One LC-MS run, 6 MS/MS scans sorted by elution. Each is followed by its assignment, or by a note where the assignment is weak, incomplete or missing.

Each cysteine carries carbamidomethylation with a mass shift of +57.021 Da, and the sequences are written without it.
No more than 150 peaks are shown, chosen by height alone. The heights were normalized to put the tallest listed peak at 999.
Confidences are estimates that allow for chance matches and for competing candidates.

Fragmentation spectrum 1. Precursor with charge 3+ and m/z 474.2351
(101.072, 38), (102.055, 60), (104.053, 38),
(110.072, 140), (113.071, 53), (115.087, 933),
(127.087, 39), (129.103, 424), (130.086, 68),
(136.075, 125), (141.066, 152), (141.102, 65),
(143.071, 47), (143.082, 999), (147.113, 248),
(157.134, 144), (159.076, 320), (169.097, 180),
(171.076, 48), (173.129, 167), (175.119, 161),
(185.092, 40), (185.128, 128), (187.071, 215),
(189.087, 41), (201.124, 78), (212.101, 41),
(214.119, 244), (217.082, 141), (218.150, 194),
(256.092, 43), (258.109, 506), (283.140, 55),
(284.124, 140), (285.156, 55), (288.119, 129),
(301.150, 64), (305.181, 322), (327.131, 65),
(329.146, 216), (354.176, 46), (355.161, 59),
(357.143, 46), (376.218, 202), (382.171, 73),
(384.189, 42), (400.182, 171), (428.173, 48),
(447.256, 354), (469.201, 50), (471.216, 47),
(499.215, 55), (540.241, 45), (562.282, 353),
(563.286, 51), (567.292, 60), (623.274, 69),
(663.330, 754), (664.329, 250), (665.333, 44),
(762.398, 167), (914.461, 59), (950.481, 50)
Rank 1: AAAADASTVTDAASAK
Confidence: 99%
Mods: none | Cleavages seen: 13 of 15 | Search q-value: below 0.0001 | Taxon: Caulobacter vibrioides | Observed mass: 1419.683 Da
Ion assignments: 147.113 (y1); 218.150 (y2); 305.181 (y3); 376.218 (y4); 447.256 (y5); 562.282 (y6); 663.330 (y7); 762.398 (y8); 950.481 (y10); 143.082 (b2); 214.119 (b3); 285.156 (b4); 400.182 (b5); 471.216 (b6); 129.103 (y1-H2O); 130.086 (y1-NH3); 201.124 (y2-NH3); 382.171 (b5-H2O); 540.241 (b7-H2O); 115.087 (a2); 141.066 (int AS-H2O); 159.076 (int AS); 171.076 (int ST-H2O); 187.071 (int AD); 189.087 (int ST); 217.082 (int TD); 258.109 (int AAD); 288.119 (int TDA); 301.150 (int AASA); 329.146 (int AAAD); 563.286 (y6 iso1); 664.329 (y7 iso1); 665.333 (y7 iso2)

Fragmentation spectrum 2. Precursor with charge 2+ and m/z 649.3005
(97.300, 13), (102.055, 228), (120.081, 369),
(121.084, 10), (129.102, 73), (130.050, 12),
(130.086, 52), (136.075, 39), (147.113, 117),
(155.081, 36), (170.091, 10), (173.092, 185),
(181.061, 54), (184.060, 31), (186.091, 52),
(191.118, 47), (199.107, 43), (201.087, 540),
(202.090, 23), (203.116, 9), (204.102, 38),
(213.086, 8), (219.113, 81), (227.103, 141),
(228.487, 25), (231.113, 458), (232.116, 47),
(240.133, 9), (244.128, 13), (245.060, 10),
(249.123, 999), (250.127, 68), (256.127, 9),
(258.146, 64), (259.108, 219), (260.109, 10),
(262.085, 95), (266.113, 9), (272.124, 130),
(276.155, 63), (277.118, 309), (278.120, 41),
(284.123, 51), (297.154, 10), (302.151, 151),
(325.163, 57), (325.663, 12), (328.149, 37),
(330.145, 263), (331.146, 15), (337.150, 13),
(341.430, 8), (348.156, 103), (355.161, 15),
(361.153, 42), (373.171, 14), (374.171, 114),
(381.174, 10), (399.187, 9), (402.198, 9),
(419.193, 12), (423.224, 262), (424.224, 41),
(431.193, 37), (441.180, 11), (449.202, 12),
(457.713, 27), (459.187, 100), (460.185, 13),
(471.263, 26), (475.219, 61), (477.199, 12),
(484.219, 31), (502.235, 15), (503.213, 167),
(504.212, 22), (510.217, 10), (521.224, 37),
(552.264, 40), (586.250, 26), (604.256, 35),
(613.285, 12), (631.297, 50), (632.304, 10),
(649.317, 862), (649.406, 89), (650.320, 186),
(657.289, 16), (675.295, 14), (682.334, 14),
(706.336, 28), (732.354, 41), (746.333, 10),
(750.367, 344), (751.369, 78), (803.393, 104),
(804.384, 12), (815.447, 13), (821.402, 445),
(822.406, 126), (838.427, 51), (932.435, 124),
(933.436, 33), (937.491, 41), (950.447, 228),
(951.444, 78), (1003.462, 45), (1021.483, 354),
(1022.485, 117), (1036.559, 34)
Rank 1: EFAEATPEFEK
Confidence: 99%
Mods: none | Cleavages seen: 9 of 10 | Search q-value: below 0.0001 | Taxon: Caulobacter vibrioides | Observed mass: 1296.586 Da
Ion assignments: 147.113 (y1); 276.155 (y2); 423.224 (y3); 552.264 (y4); 325.163 (y5 2+); 750.367 (y6); 821.402 (y7); 950.447 (y8); 1021.483 (y9); 277.118 (b2); 348.156 (b3); 477.199 (b4); 746.333 (b7); 129.102 (y1-H2O); 130.086 (y1-NH3); 258.146 (y2-H2O); 732.354 (y6-H2O); 803.393 (y7-H2O); 804.384 (y7-NH3); 402.198 (y7-H2O 2+); 932.435 (y8-H2O); 502.235 (y9-H2O 2+); 259.108 (b2-H2O); 330.145 (b3-H2O); 459.187 (b4-H2O); 102.055 (a1); 249.123 (a2); 449.202 (a4); 155.081 (int AT-H2O); 173.092 (int AT); 191.118 (int FA-CO); 199.107 (int TP); 201.087 (int AE); 219.113 (int FA); 227.103 (int PE); 272.124 (int AEA); 328.149 (int TPE); 373.171 (int AEAT); 374.171 (int PEF); 399.187 (int EATP); 419.193 (int FAEA); 475.219 (int TPEF); 503.213 (int PEFE); 120.081 (immonium F); 121.084 (immonium F iso1); 202.090 (int AE iso1); 250.127 (a2 iso1); 260.109 (b2-H2O iso1); 278.120 (b2 iso1); 325.663 (y5 2+ iso1); 331.146 (b3-H2O iso1); 424.224 (y3 iso1); 460.185 (b4-H2O iso1); 504.212 (int PEFE iso1); 751.369 (y6 iso1); 822.406 (y7 iso1); 933.436 (y8-H2O iso1); 951.444 (y8 iso1); 1022.485 (y9 iso1)

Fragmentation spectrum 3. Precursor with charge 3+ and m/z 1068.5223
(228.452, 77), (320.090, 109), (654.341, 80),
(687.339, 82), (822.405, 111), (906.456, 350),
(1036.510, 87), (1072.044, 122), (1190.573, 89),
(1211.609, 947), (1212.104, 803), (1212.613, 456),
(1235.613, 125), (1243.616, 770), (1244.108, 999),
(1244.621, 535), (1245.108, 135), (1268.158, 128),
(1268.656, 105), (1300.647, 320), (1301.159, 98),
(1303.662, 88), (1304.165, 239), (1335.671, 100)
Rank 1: GM(+15.99)DTLALPM(+15.99)VANFPAPPTEEASTAIWRER
Confidence: 60%
Observed mass: 3202.545 Da
Ion assignments: 1036.510 (y18 2+); 1072.044 (y19 2+); 1243.616 (y22 2+); 1335.671 (y24 2+); 320.090 (b3); 1211.609 (y22-CH4SO 2+); 654.341 (b7-CH4SO); 1212.104 (y22-CH4SO 2+ iso1); 1212.613 (y22-CH4SO 2+ iso2); 1244.108 (y22 2+ iso1)

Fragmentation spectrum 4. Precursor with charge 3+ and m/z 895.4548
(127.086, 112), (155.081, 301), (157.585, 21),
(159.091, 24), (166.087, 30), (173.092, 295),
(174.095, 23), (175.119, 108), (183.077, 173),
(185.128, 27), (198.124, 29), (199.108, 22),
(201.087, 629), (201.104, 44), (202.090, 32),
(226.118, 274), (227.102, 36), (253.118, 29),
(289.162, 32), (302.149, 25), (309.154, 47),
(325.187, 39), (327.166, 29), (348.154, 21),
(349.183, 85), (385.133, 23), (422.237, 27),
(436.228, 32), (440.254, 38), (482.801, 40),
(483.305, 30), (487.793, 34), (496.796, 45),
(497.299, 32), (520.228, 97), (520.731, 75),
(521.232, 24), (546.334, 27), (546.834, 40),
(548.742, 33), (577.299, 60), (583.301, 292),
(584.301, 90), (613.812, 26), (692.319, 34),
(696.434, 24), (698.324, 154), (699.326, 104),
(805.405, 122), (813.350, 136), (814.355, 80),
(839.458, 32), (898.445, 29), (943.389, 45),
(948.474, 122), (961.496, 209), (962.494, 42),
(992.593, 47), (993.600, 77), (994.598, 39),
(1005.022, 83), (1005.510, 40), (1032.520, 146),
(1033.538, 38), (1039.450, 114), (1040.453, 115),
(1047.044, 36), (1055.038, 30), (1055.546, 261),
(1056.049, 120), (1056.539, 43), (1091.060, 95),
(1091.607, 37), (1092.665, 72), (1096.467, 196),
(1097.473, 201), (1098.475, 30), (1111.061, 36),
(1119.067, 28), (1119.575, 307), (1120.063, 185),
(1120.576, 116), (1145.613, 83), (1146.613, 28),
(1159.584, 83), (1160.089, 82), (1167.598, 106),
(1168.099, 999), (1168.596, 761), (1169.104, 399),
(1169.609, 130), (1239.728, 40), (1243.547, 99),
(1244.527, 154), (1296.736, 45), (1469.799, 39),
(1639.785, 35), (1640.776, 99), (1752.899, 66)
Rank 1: MDGETVGIVANQPQVLAGVLDIDSSR
Confidence: 90%
Mods: none | Cleavages seen: 9 of 25 | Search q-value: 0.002 | Taxon: Caulobacter vibrioides | Observed mass: 2683.343 Da
Ion assignments: 175.119 (y1); 349.183 (y3); 577.299 (y5); 692.319 (y6); 805.405 (y7); 961.496 (y9); 1032.520 (y10); 1145.613 (y11); 1469.799 (y14); 166.087 (y3-H2O 2+); 962.494 (y9 iso1); 1146.613 (y11 iso1)
Probable co-eluting peptide: EAFPGATIVRPSIVFGPEDDFFNR (3+), giving 201.087 (b2); 289.162 (y2); 348.154 (b3); 436.228 (y3); 583.301 (y4); 698.324 (y5); 813.350 (y6); 1039.450 (y8); 1096.467 (y9); 1639.785 (y14)

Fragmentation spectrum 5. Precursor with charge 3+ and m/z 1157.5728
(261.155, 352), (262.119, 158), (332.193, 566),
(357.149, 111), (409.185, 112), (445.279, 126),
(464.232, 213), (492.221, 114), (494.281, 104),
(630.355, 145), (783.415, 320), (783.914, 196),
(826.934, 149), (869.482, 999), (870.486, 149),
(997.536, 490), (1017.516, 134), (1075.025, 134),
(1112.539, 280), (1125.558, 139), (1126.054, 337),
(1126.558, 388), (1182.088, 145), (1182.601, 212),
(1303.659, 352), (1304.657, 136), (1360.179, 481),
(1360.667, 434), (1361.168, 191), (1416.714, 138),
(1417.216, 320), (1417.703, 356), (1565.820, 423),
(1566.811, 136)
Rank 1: MVGGFFLNNQLTDFSFSPVEKDGAPAANAIAGGK
Confidence: 90%
Mods: none | Cleavages seen: 15 of 33 | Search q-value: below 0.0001 | Taxon: Caulobacter vibrioides | Observed mass: 3469.697 Da
Ion assignments: 261.155 (y3); 332.193 (y4); 445.279 (y5); 630.355 (y7); 869.482 (y10); 997.536 (y12); 1565.820 (y17); 783.415 (y17 2+); 826.934 (y18 2+); 1017.516 (y21 2+); 1075.025 (y22 2+); 1125.558 (y23 2+); 1182.088 (y24 2+); 1360.179 (y27 2+); 1416.714 (y28 2+); 492.221 (b5); 464.232 (a5); 262.119 (int GGF); 357.149 (int NNQ); 409.185 (int GGFF); 783.914 (y17 2+ iso1); 870.486 (y10 iso1); 1126.054 (y23 2+ iso1); 1126.558 (y23 2+ iso2); 1417.216 (y28 2+ iso1); 1566.811 (y17 iso1)

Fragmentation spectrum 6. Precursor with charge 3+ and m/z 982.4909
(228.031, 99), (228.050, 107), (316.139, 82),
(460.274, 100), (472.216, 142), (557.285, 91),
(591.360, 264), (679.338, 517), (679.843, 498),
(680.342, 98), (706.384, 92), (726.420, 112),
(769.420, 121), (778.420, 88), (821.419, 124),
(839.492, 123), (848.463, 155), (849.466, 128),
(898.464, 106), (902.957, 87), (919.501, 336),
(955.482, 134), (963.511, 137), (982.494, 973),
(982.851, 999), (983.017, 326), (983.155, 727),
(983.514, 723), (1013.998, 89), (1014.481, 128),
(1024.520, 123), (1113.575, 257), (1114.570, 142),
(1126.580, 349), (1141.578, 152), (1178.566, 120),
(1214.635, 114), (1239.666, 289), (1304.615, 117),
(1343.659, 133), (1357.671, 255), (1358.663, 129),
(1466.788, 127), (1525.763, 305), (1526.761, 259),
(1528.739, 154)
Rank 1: ERADAIIEGWYLGQETGHAAADVLFGR
Confidence: 99%
Mods: none | Cleavages seen: 15 of 26 | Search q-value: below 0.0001 | Taxon: Caulobacter vibrioides | Observed mass: 2944.451 Da
Ion assignments: 591.360 (y5); 706.384 (y6); 848.463 (y8); 919.501 (y9); 1113.575 (y11); 557.285 (y11 2+); 1214.635 (y12); 1343.659 (y13); 1528.739 (y15); 821.419 (y16 2+); 902.957 (y17 2+); 1024.520 (y19 2+); 472.216 (b4); 769.420 (b7); 898.464 (b8); 955.482 (b9); 1141.578 (b10); 1304.615 (b11); 1013.998 (b18 2+); 1357.671 (b25 2+); 982.494 (p 3+); 849.466 (y8 iso1); 1114.570 (y11 iso1)
Probable co-eluting peptide: KAVAENIIYGAFDILEAK (2+), giving 460.274 (y4); 726.420 (b7); 963.511 (y9); 1126.580 (y10); 1239.666 (y11); 1466.788 (y13)

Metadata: The sample is from Caulobacter vibrioides. The study maps protein interaction partners of the cell-division regulator DipM and its autolysin targets in Caulobacter crescentus by crosslinking co-immunoprecipitation and mass spectrometry. These runs belong to the SdpA-FLAG bait experiment, in which the FLAG-tagged lytic transglycosylase SdpA is compared with an untagged SdpA control strain. Formaldehyde-crosslinked cells grown in M2G with xylose were lysed (French press, Triton X-100), anti-FLAG magnetic bead pull-down, on-bead trypsin digestion, C18 cleanup, LC-MS/MS on Q Exactive Plus. Experimental condition: strain: NA1000 derivative; material: cells; extract: anti-FLAG co-immunoprecipitation after formaldehyde crosslinking. The peptides come from proteins digested with trypsin. Spectra were acquired by HCD fragmentation; the instrument was Q Exactive Plus.